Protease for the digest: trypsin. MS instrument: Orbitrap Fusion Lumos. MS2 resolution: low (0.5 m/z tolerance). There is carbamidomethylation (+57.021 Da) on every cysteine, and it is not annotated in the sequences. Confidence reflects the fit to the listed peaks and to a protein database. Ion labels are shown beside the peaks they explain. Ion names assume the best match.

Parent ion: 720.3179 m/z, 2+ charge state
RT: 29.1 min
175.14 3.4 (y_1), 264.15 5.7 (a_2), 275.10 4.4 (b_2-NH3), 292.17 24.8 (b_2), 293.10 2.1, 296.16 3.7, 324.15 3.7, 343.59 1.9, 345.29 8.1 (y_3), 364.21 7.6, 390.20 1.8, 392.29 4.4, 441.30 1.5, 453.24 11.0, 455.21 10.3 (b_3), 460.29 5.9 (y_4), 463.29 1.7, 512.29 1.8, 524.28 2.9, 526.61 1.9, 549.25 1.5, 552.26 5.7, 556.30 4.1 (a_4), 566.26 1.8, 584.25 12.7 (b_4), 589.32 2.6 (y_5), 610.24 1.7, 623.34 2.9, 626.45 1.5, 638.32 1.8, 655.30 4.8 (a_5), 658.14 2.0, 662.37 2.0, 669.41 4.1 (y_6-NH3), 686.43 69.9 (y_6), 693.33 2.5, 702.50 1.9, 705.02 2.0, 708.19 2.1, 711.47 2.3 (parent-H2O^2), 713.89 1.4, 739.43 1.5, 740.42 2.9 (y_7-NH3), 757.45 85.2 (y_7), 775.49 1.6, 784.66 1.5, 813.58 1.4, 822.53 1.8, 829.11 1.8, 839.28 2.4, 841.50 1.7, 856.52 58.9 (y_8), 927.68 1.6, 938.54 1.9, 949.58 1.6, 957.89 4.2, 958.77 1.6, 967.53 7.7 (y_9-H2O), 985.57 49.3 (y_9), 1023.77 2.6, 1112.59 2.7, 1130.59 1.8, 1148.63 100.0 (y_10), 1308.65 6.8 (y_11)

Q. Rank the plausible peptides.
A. MCYEVAPEDVAR (confidence 0.99)